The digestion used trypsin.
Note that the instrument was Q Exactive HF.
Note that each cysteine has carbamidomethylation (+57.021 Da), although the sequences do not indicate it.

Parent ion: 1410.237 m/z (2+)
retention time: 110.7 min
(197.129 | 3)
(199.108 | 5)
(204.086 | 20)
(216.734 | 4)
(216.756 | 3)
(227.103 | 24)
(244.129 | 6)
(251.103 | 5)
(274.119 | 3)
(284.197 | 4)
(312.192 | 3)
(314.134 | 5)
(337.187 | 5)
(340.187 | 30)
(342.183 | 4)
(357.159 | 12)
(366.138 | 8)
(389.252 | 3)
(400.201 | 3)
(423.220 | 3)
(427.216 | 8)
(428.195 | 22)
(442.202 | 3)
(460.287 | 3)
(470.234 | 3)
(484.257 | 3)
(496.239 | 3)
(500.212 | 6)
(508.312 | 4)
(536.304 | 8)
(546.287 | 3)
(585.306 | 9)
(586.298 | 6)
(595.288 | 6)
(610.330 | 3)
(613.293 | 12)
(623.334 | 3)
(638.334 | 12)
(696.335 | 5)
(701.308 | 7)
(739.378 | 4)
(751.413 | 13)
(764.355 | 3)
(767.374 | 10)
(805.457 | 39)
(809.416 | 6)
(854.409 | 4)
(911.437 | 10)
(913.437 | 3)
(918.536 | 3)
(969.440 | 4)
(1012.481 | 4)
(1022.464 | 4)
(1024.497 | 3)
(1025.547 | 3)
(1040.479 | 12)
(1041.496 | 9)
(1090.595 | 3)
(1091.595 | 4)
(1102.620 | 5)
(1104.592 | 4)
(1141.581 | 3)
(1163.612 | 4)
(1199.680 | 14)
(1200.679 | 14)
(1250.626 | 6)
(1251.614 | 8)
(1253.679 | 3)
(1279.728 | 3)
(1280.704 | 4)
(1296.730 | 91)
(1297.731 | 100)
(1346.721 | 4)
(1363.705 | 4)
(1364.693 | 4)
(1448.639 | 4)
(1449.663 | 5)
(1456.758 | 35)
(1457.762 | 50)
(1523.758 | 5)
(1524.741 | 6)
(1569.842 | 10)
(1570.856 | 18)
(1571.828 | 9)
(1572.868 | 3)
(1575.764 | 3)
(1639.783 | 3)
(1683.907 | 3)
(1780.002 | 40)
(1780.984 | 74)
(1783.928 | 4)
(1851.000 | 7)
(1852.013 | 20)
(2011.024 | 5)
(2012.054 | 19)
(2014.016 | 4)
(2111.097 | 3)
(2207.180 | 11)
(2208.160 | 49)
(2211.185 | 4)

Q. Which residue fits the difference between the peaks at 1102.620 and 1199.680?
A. Spacing 97.060 -> proline (P), residue mass 97.053.

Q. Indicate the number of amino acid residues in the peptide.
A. It has 25 residues.

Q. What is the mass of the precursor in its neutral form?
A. By the relation M = (m/z − 1.00728) × 2, M is 2818.459 Da.

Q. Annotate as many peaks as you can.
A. 389.252 y3 +TLR, 460.287 y4 +A, 805.457 y7 +PTF, 918.536 y8 +I, 1102.620 y10 +PS, 1199.680 y11 +P, 1296.730 y12 +P, 1456.758 y13 +C, 1569.842 y14 +I, 1780.002 y16 +PI, 1851.000 y17 +A, 2011.024 y18 +C, 2207.180 y20 +PV, 274.119 b2 +WS, 500.212 b4 +PE, 613.293 b5 +L, 809.416 b7 +PV, 969.440 b8 +C, 1040.479 b9 +A, 1250.626 b11 +PI, 1363.705 b12 +I, 1523.758 b13 +C, 1279.728 y12-NH3, 595.288 b5-H2O, 1022.464 b9-H2O, 585.306 a5, 312.192 IPT internal, 314.134 SPE internal, 340.187 PEL internal, 357.159 PVC internal, 427.216 SPEL internal, 428.195 PVCA internal, 484.257 PIIC internal, 536.304 PELPV internal, 638.334 PVCAPI internal, 696.335 PELPVC internal, 1200.679 y11 13C, 1297.731 y12 13C, 1457.762 y13 13C, 1570.856 y14 13C

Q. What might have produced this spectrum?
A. WSPELPVCAPIICPPPSIPTFATLR [99%]